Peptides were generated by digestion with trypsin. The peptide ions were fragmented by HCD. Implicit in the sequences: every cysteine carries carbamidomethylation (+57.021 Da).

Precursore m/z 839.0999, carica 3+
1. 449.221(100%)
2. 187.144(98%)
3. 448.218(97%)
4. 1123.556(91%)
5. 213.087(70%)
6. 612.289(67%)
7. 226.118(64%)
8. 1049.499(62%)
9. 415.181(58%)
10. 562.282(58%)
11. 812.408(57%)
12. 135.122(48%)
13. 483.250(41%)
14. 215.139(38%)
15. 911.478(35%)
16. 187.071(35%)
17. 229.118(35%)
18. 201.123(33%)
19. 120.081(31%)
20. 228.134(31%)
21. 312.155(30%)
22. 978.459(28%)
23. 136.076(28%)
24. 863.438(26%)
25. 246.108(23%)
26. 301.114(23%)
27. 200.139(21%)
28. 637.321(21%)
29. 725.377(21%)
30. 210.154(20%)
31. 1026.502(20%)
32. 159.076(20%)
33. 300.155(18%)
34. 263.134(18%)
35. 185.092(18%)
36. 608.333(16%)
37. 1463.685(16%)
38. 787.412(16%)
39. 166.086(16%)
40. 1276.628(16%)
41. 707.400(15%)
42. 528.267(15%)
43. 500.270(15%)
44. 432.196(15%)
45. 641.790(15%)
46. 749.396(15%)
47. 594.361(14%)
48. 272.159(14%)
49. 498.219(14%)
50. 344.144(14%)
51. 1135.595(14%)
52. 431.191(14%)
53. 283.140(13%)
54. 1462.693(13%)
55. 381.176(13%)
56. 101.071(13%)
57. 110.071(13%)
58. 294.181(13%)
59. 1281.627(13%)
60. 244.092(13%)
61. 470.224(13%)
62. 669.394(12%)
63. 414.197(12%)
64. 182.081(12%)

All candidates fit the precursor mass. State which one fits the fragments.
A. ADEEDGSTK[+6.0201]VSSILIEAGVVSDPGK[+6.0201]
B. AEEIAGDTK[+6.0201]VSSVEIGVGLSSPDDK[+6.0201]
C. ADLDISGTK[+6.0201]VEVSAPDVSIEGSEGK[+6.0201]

Option C.

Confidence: 0.99
Assignments: {"y1-H2O": 135.122, "a2": 159.076, "b2": 187.071, "y2": 210.154, "int(SGT)": 246.108, "a3": 272.159, "b3": 300.155, "int(PDV)": 312.155, "int(DLD)": 344.144, "b4": 415.181, "y5": 483.250, "a5": 500.270, "b5": 528.267, "y11 2+": 562.282, "y6": 612.289, "y7": 725.377, "y8": 812.408, "y9": 911.478, "y10": 1026.502, "y11": 1123.556, "b11": 1135.595, "y13": 1281.627}